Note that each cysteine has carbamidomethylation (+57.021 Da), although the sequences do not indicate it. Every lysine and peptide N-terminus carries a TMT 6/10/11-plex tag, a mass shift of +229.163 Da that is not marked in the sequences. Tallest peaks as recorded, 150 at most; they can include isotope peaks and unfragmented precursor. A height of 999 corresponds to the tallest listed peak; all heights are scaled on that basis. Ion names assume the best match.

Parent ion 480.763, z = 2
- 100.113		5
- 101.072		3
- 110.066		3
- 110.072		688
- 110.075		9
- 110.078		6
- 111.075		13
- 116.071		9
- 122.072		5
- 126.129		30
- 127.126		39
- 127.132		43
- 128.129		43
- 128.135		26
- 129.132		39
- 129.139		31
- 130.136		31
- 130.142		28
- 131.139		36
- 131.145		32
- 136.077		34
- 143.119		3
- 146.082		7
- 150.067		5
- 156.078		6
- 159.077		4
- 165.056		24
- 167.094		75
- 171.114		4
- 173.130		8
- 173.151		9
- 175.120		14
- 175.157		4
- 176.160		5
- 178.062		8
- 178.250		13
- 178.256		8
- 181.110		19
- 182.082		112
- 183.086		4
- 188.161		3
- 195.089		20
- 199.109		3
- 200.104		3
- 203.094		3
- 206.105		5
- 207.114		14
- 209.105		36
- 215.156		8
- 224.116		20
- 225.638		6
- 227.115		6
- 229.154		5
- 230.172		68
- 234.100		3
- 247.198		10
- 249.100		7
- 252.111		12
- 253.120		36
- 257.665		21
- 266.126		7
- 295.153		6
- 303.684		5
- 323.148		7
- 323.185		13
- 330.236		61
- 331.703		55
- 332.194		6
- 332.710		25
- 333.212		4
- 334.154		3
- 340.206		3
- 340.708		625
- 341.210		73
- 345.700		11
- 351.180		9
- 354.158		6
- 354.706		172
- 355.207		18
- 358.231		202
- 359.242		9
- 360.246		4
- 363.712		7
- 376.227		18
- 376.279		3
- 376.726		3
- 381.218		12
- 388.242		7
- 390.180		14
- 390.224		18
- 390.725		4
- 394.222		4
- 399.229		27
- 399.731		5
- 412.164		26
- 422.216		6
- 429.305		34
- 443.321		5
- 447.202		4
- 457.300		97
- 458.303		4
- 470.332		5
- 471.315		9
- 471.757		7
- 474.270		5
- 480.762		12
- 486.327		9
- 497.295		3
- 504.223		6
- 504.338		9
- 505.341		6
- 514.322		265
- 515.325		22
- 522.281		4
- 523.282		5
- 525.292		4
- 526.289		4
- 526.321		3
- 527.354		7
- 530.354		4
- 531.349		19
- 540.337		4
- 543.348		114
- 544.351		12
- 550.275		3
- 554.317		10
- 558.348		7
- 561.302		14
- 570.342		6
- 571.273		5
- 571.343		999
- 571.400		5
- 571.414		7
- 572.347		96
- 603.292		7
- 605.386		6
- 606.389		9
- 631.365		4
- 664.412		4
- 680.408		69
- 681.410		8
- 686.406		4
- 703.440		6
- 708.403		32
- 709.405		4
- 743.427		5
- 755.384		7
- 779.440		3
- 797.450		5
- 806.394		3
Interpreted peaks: 182.082 (y1 +Y); 253.120 (y2 +A); 390.180 (y3 +H); 447.202 (y4 +G); 504.223 (y5 +G); 603.292 (y6 +V); 358.231 (b1 +Q); 457.300 (b2 +V); 514.322 (b3 +G); 571.343 (b4 +G); 708.403 (b5 +H); 354.706 (b5^2+); 779.440 (b6 +A); 390.224 (b6^2+); 497.295 (b3-17); 554.317 (b4-17); 345.700 (b5-18^2+); 381.218 (b6-18^2+); 330.236 (a1); 429.305 (a2); 486.327 (a3); 543.348 (a4); 680.408 (a5); 471.757 (precursor-18^2+); 480.762 (precursor^2+); 167.094 (int(GH-28)); 181.110 (int(HA-28)); 195.089 (int(GH)); 209.105 (int(HA)); 252.111 (int(GGH)); 266.126 (int(GHA)); 323.148 (int(GGHA)); 351.180 (int(VGGH)); 101.072 (imm(Q)); 110.072 (imm(H)); 136.077 (imm(Y)); 230.172 (whole tag); 126.129 (reporter ion); 127.126 (reporter ion); 127.132 (reporter ion); 128.129 (reporter ion); 128.135 (reporter ion); 129.132 (reporter ion); 129.139 (reporter ion); 130.136 (reporter ion); 130.142 (reporter ion); 131.139 (reporter ion); 131.145 (reporter ion); 111.075 (imm(H) isotope); 183.086 (y1 isotope); 355.207 (b5^2+ isotope); 390.725 (b6^2+ isotope); 458.303 (b2 isotope); 515.325 (b3 isotope); 544.351 (a4 isotope); 572.347 (b4 isotope); 681.410 (a5 isotope); 709.405 (b5 isotope)
Proposed sequence: QVGGHAY [confident, 98%]
Calculated monoisotopic mass: 959.5028 Da; Share of listed intensity explained: 73%; Cleavages seen: 6 of 6; Precursor neutral mass: 959.511 Da; Specificity: one end was not made by the enzyme

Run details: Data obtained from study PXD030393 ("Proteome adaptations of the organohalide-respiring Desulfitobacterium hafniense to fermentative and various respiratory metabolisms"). The sample originates from Desulfitobacterium hafniense DCB-2. Sample details: strain: DCB-2; material: cells; extract: OFF-Gel peptide fraction; fraction: 10. Proteolysis: trypsin. The mass spectrometer used was Orbitrap Fusion Lumos, with HCD as the fragmentation method.